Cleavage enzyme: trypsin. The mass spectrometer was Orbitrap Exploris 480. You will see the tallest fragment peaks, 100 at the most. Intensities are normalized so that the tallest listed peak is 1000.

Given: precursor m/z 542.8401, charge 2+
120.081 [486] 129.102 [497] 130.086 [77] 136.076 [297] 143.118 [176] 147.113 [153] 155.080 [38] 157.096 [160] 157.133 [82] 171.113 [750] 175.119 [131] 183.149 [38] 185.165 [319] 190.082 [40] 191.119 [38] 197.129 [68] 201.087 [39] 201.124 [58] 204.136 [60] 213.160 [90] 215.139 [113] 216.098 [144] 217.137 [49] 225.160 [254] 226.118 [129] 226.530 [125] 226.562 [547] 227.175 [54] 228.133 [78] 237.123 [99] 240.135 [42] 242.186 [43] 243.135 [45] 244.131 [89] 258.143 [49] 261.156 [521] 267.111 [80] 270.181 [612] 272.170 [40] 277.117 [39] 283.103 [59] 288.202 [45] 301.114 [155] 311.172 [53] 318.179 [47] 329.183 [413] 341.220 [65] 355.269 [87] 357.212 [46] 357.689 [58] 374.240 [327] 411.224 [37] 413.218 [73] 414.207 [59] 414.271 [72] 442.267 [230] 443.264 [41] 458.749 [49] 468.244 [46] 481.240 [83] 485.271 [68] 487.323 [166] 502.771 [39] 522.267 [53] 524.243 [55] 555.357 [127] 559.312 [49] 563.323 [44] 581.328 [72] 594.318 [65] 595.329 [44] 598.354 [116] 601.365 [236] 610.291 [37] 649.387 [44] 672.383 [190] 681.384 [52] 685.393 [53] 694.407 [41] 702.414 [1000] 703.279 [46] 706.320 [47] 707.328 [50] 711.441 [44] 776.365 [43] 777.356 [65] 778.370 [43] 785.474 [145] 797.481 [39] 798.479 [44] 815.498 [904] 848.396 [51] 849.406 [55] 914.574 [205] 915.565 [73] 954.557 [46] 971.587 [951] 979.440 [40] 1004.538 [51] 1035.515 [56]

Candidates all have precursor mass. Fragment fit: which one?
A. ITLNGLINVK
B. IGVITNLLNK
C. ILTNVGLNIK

B; IGVITNLLNK. Matches among the b and y ions: 4 for A, 13 for B and 8 for C.

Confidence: 0.99
Explained peaks:
| m/z | ion |
|---|---|
| 129.102 | y1-H2O |
| 130.086 | y1-NH3 |
| 143.118 | a2 |
| 147.113 | y1 |
| 157.096 | GV internal |
| 171.113 | b2 |
| 185.165 | VI-CO internal |
| 197.129 | IT-H2O internal |
| 213.160 | VI internal |
| 215.139 | IT internal |
| 216.098 | TN internal |
| 227.175 | LL internal |
| 228.133 | NL internal |
| 242.186 | a3 |
| 244.131 | y2-NH3 |
| 261.156 | y2 |
| 270.181 | b3 |
| 311.172 | ITN-H2O internal |
| 329.183 | ITN internal |
| 341.220 | NLL internal |
| 357.212 | y3-NH3 |
| 374.240 | y3 |
| 442.267 | ITNL internal |
| 487.323 | y4 |
| 581.328 | b6-NH3 |
| 598.354 | b6 |
| 601.365 | y5 |
| 685.393 | y6-NH3 |
| 694.407 | b7-NH3 |
| 702.414 | y6 |
| 711.441 | b7 |
| 797.481 | y7-H2O |
| 815.498 | y7 |
| 914.574 | y8 |
| 954.557 | y9-NH3 |
| 971.587 | y9 |